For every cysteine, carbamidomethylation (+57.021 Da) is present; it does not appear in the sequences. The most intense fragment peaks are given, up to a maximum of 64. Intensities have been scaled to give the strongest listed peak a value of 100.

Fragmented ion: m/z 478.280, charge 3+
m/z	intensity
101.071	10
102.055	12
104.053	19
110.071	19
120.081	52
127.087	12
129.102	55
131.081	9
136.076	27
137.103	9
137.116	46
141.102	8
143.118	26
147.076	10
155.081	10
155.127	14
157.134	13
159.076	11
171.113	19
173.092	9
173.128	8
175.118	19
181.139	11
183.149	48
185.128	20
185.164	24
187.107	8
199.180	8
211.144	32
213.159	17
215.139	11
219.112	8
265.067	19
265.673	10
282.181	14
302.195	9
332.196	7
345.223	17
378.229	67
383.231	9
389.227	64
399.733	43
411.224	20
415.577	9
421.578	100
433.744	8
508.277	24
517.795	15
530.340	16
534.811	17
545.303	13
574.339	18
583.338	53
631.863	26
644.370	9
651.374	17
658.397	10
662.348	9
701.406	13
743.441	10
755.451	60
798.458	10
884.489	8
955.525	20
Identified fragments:
| m/z | ion |
|---|---|
| 175.118 | y1 +R |
| 345.223 | y3 +GL |
| 530.340 | y5 +GK |
| 265.673 | y5²⁺ |
| 658.397 | y7 +GA |
| 755.451 | y8 +P |
| 378.229 | y8²⁺ |
| 884.489 | y9 +E |
| 955.525 | y10 +A |
| 534.811 | y11²⁺ +L |
| 583.338 | y12²⁺ +P |
| 389.227 | y12³⁺ |
| 631.863 | y13²⁺ +P |
| 421.578 | y13³⁺ |
| 171.113 | b2 +VA |
| 433.744 | y9-H2O²⁺ |
| 143.118 | a2 |
| 282.181 | int(PLA) |
| 411.224 | int(PLAE) |
| 508.277 | int(PPLAE) |
| 102.055 | imm E |
Putative peptide: VAPPLAEPGAGKGLR
Probability correct: 0.99
Could also be: none found
Formula: C64H109N19O18
Share of listed intensity explained: 45%
Protein: Dihydrolipoyllysine-residue succinyltransferase component of 2-oxoglutarate dehydrogenase complex, mitochondrial (DLST, P36957)

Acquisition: Species sampled: Homo sapiens. Conditions of this sample: material: cell lysate; method: SILAC, Q Exactive; silac pair: MCF-10A vs MCF-7. Fragmentation technique: HCD.